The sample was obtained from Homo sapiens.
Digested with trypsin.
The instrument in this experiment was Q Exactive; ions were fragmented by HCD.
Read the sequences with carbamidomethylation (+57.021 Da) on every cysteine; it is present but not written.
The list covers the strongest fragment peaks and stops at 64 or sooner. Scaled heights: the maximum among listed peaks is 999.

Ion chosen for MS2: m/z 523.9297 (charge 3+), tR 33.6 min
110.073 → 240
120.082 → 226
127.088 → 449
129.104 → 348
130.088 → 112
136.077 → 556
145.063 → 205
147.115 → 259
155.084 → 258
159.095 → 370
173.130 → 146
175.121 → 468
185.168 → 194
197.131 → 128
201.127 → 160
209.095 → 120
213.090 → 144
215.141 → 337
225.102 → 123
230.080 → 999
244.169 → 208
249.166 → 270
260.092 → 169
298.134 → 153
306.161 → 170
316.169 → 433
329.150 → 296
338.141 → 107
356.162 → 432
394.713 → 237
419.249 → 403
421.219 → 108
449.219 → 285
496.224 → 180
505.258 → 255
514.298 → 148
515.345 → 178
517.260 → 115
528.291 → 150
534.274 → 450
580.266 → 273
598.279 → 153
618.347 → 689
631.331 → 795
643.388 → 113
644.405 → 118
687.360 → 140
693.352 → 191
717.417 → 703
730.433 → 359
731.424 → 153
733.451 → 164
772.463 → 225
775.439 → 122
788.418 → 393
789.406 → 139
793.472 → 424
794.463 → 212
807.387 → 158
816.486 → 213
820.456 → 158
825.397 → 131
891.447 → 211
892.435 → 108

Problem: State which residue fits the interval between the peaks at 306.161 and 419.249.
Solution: The spacing comes out at 113.088. That corresponds to leucine or isoleucine (L/I), residue mass 113.084.

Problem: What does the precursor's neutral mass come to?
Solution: M = (m/z − 1.00728) × 3 = 1568.767 Da.

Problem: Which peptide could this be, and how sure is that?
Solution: EISHMLNNPDIMR
Confidence: 0.99

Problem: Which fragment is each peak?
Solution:
* 175.121 = y1 +R
* 306.161 = y2 +M
* 419.249 = y3 +I
* 534.274 = y4 +D
* 631.331 = y5 +P
* 316.169 = y5^2
* 598.279 = b5
* 825.397 = b7 +LN
* 449.219 = b4-H2O
* 580.266 = b5-H2O
* 693.352 = b6-H2O
* 807.387 = b7-H2O
* 215.141 = a2
* 110.073 = imm H

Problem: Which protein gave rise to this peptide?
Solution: Ubiquilin-1 (UBQLN1, Q9UMX0), residues 224 to 236.

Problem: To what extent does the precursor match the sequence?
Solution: Expected m/z 523.9219; deviation +14.8 ppm.

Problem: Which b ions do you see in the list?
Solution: b5 and b7.

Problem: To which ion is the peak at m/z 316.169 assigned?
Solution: The ion y5^2 gives the peak at m/z 316.169; it corresponds to the last 5 residues (PDIMR), charge 2+.